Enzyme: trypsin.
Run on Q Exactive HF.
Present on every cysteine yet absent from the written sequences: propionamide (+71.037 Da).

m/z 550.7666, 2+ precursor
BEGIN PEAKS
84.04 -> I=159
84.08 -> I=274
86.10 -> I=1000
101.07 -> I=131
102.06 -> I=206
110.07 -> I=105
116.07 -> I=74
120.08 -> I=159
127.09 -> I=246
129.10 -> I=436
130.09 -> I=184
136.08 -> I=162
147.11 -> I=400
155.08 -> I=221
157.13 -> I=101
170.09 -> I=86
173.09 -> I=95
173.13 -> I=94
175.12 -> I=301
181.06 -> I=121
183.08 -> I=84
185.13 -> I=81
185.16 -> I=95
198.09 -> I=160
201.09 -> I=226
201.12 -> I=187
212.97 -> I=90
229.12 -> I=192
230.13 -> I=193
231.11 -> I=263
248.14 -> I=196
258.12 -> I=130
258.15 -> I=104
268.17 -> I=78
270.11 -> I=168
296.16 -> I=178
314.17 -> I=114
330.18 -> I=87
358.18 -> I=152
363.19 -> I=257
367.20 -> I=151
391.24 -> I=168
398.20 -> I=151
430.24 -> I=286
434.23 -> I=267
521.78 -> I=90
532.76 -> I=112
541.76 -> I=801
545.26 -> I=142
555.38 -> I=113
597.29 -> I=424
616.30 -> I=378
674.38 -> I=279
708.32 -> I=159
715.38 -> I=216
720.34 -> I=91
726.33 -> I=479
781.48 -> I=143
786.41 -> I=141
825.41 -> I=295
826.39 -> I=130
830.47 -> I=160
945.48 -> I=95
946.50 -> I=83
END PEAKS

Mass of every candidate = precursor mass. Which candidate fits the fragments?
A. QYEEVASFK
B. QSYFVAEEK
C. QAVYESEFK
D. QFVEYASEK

D, peptide QFVEYASEK.

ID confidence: high, 99%
Annotated peaks: y1 147.11, y3 363.19, y4 434.23, y5 597.29, y6 726.33, y7 825.41, y1-H2O 129.10, y1-NH3 130.09, y2-H2O 258.15, y6-H2O 708.32, b2-H2O 258.12, b3-NH3 358.18, b6-H2O 720.34, a1 101.07, a2 248.14, parent-H2O++ 541.76, imm(E-H2O) 84.04, imm(K-NH3) 84.08, imm(E) 102.06, imm(F) 120.08, imm(Y) 136.08